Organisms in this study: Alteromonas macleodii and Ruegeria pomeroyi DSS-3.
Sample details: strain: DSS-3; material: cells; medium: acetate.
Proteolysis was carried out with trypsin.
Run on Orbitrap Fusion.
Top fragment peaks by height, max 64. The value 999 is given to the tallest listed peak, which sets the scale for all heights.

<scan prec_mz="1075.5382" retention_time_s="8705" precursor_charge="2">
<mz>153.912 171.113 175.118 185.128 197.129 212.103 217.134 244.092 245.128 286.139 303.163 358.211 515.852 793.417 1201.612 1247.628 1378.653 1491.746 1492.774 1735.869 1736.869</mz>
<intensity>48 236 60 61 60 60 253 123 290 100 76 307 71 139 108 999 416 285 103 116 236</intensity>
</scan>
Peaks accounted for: 175.118: y1 +R; 1378.653: y11; 1735.869: y14 +PIF; 358.211: b3 +FIP; 1736.869: y14 iso1
Rank 1: FIPGPIFC(+57.02)QLLM(+15.99)ADEINR [55%]; alternatively anything else [45%]